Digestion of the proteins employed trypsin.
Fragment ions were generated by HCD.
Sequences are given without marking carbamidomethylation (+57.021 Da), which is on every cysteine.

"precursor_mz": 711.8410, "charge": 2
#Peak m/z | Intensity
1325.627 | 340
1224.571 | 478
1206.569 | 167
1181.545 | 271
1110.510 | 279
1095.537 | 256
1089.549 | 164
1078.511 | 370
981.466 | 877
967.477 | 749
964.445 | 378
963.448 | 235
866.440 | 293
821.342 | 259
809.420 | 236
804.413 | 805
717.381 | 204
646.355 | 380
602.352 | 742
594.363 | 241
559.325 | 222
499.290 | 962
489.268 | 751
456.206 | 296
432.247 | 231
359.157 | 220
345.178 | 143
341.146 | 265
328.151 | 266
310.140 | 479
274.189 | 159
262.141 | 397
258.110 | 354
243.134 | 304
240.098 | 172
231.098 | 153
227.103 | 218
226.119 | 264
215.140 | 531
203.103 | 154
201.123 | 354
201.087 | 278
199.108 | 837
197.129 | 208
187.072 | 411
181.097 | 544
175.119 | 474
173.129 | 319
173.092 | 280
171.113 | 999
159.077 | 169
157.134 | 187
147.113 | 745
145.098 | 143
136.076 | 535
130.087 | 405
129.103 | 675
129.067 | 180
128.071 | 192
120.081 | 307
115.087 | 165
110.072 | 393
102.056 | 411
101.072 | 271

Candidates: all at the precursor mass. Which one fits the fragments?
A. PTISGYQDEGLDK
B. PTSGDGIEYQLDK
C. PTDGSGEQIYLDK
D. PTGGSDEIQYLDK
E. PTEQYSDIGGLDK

Answer E: PTEQYSDIGGLDK. The number of matched b and y ions is 6 for A, 5 for B, 5 for C, 6 for D and 14 for E.

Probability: 0.99
Matched peaks:
147.113 y1
262.141 y2
432.247 y4
489.268 y5
602.352 y6
717.381 y7
804.413 y8
967.477 y9
1095.537 y10
1224.571 y11
1325.627 y12
199.108 b2
328.151 b3
456.206 b4
129.103 y1-H2O
130.087 y1-NH3
1078.511 y10-NH3
1206.569 y11-H2O
181.097 b2-H2O
310.140 b3-H2O
171.113 a2
203.103 internal-TE-CO
231.098 internal-TE
240.098 internal-EQ-H2O
258.110 internal-EQ
341.146 internal-TEQ-H2O
359.157 internal-TEQ
101.072 Q immonium
102.056 E immonium
136.076 Y immonium